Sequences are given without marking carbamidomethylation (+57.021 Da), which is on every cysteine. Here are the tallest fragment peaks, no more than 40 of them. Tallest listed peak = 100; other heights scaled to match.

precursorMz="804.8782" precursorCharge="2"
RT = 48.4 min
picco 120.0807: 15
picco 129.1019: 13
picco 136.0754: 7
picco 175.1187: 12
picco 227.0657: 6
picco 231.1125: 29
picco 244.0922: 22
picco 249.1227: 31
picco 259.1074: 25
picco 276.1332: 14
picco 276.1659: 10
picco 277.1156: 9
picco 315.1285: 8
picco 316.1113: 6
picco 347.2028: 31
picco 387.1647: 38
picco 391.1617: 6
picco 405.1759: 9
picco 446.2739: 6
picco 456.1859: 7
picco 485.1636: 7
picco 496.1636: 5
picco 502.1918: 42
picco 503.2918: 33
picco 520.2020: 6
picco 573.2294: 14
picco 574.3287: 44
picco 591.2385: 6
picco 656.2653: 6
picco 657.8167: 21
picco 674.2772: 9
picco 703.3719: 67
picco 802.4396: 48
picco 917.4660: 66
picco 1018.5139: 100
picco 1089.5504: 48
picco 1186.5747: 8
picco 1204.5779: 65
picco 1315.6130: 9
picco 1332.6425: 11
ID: EFQDATDVEAGVATR, 0.99
Chemical formula: C67H105N19O27
Explained intensity: 91%
Bonds covered: 13 of 14
Observed mass: 1607.742 Da
Ions assigned:
picco 120.0807: 15 "immonium F"
picco 129.1019: 13 "?"
picco 136.0754: 7 "?"
picco 175.1187: 12 "y1+"
picco 227.0657: 6 "?"
picco 231.1125: 29 "?"
picco 244.0922: 22 "internal QD"
picco 249.1227: 31 "a2+"
picco 259.1074: 25 "b2-H2O+"
picco 276.1332: 14 "internal FQ"
picco 276.1659: 10 "y2+"
picco 277.1156: 9 "b2+"
picco 315.1285: 8 "internal QDA"
picco 316.1113: 6 "?"
picco 347.2028: 31 "y3+"
picco 387.1647: 38 "b3-H2O+"
picco 391.1617: 6 "internal FQD"
picco 405.1759: 9 "b3+"
picco 446.2739: 6 "y4+"
picco 456.1859: 7 "?"
picco 485.1636: 7 "?"
picco 496.1636: 5 "?"
picco 502.1918: 42 "b4-H2O+"
picco 503.2918: 33 "y5+"
picco 520.2020: 6 "b4+"
picco 573.2294: 14 "b5-H2O+"
picco 574.3287: 44 "y6+"
picco 591.2385: 6 "b5+"
picco 656.2653: 6 "?"
picco 657.8167: 21 "y13-H2O++"
picco 674.2772: 9 "b6-H2O+"
picco 703.3719: 67 "y7+"
picco 802.4396: 48 "y8+"
picco 917.4660: 66 "y9+"
picco 1018.5139: 100 "y10+"
picco 1089.5504: 48 "y11+"
picco 1186.5747: 8 "y12-H2O+"
picco 1204.5779: 65 "y12+"
picco 1315.6130: 9 "y13-NH3+"
picco 1332.6425: 11 "y13+"

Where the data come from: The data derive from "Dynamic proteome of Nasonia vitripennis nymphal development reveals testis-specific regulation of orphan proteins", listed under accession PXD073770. organism=Nasonia vitripennis. The proteins underwent trypsin digestion. Data acquired on Q Exactive HF.